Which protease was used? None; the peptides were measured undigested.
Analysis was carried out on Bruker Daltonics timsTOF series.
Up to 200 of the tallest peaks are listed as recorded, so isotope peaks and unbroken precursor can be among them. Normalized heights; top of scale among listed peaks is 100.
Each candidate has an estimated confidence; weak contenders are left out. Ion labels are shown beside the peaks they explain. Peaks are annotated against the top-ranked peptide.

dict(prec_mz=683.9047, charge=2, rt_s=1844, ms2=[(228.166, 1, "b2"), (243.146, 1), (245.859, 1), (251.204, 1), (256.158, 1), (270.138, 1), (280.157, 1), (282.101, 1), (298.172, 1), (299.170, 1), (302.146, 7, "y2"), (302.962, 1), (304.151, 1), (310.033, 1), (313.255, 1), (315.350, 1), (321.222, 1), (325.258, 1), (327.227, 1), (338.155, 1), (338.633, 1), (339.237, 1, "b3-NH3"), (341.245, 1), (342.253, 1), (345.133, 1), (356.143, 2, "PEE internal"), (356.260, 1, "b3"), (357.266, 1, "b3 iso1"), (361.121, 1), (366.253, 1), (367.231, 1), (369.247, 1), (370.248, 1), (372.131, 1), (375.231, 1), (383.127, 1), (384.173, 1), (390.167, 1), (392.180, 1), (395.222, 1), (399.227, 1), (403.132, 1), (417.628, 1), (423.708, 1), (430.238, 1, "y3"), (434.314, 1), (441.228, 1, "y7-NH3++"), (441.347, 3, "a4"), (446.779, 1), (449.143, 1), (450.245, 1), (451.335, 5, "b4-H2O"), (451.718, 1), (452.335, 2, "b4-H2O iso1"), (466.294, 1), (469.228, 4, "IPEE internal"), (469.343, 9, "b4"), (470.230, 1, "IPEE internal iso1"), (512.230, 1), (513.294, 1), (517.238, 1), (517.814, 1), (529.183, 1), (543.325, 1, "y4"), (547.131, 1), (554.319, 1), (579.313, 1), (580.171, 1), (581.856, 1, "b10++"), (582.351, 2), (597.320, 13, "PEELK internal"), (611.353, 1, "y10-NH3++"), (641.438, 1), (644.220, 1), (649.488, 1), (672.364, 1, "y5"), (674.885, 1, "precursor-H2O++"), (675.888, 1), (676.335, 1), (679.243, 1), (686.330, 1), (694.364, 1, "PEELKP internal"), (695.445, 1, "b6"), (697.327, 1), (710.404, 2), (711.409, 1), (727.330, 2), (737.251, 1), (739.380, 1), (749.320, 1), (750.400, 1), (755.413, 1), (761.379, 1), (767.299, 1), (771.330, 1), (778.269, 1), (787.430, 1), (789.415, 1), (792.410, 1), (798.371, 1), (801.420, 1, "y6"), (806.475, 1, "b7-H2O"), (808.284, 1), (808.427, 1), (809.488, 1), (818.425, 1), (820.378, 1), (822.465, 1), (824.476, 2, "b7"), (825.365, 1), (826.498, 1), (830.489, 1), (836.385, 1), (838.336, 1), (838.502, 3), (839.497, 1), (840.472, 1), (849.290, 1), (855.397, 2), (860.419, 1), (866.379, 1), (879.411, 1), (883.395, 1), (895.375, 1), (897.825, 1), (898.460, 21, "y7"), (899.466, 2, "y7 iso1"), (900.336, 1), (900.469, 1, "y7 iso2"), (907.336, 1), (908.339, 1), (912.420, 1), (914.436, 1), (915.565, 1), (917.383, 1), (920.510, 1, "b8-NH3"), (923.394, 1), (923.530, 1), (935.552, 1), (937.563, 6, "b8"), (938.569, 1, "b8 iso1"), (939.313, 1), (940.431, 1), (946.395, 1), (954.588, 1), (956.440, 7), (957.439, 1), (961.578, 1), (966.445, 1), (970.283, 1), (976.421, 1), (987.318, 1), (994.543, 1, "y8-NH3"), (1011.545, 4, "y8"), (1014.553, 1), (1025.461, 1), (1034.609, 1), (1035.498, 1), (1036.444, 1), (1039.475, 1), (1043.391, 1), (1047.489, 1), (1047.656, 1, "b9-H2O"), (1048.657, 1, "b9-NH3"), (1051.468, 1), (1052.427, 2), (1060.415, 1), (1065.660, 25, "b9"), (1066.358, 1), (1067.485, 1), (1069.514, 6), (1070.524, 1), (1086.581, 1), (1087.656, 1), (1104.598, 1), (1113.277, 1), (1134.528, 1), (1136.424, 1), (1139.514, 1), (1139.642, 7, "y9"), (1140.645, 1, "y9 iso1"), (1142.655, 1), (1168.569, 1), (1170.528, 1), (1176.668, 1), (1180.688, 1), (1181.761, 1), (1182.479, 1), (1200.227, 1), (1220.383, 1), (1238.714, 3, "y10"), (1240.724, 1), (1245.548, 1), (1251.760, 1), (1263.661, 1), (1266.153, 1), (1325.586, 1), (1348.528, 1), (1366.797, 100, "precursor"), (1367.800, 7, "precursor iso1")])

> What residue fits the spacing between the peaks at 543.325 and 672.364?
Spacing 129.039 -> glutamate (E), residue mass 129.043.

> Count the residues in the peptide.
Length: 11 residues.

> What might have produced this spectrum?
1. KVKIPEELKPW 0.99

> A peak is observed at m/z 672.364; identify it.
m/z: 672.364 | Ion: y5 | Description: the last 5 residues (ELKPW), charge 1+

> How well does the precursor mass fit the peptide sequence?
Theoretical m/z 683.9083; mass error -5.2 ppm.

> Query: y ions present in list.
y2, y3, y4, y5, y6, y7, y8, y9 and y10.